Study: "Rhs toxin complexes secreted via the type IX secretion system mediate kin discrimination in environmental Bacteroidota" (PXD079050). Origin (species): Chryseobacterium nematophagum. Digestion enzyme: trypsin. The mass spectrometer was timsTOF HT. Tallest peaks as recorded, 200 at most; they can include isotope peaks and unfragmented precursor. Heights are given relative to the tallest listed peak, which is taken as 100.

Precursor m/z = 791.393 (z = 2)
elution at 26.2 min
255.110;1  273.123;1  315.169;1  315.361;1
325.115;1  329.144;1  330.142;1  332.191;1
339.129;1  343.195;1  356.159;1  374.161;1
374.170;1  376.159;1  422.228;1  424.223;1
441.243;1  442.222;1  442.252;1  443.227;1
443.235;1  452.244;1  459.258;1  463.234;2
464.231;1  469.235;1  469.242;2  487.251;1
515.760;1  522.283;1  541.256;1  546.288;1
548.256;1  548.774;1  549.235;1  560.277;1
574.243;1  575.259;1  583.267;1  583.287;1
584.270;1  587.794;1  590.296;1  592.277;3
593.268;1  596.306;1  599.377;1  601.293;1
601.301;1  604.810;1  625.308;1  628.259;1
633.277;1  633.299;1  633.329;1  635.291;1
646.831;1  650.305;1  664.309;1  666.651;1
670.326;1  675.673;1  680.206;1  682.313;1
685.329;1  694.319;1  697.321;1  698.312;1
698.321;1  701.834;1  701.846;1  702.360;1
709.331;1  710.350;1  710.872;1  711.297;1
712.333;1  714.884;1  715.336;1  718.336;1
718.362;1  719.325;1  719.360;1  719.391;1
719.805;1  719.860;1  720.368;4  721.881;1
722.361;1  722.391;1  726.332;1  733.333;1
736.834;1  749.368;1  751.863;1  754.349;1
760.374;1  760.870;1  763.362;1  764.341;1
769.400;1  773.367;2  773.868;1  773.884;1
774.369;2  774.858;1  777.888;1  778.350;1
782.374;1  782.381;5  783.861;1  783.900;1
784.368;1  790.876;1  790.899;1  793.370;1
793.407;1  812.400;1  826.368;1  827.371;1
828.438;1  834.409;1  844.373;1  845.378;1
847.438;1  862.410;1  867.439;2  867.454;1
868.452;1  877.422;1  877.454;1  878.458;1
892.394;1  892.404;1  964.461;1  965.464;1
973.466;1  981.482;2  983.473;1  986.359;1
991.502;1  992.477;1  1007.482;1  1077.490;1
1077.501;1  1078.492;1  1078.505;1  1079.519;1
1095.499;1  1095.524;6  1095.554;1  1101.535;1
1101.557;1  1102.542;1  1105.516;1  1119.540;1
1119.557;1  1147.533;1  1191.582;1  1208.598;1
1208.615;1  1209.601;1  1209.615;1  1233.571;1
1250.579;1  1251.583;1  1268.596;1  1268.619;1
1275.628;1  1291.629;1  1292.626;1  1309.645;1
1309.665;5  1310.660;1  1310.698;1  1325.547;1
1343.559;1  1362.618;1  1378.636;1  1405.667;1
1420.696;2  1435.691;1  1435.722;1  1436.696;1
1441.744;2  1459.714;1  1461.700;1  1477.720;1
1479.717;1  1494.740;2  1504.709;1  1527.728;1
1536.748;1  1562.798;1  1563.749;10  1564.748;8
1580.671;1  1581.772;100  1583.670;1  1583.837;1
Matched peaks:
255.110 → b3-H2O
273.123 → b3
315.169 → y3-NH3
332.191 → y3
343.195 → internal QTL
356.159 → b4-H2O
374.170 → b4
376.159 → internal NNF
443.227 → internal TLNN
459.258 → a5
463.234 → y4
469.242 → b5-H2O
487.251 → b5
560.277 → b10(2+)
583.287 → b6-H2O
592.277 → y5
601.293 → b6
604.810 → y10(2+)
697.321 → b7-H2O
698.312 → b7-NH3
698.321 → b7-H2O 13C
702.360 → y6-H2O
709.331 → b13-H2O(2+)
710.350 → y12-H2O(2+)
715.336 → b7
718.336 → b13(2+)
719.360 → y12(2+)
719.860 → y12(2+) 13C
720.368 → y6
782.381 → precursor-H2O(2+)
834.409 → a8
862.410 → b8
867.439 → y7
964.461 → y8-NH3
965.464 → y8-NH3 13C
973.466 → b9-NH3
981.482 → y8
1077.501 → y9-H2O
1078.492 → y9-NH3
1078.505 → y9-H2O 13C
1095.524 → y9
1101.535 → b10-H2O
1119.540 → b10
1191.582 → y10-NH3
1208.615 → y10
1209.615 → y10 13C
1233.571 → b11-NH3
1250.579 → b11
1251.583 → b11 13C
1309.665 → y11
1310.660 → y11 13C
1378.636 → b12
1420.696 → y12-NH3
1477.720 → y13-NH3
1494.740 → y13
1581.772 → precursor
Possible peptides:
1. SGQTLNNFKEMQGK 99%
PTMs: none
Molecular formula: C66H108N20O23S
Calculated monoisotopic mass: 1580.7617 Da
Precursor neutral mass: 1580.771 Da
Order not fixed by the main ion series: none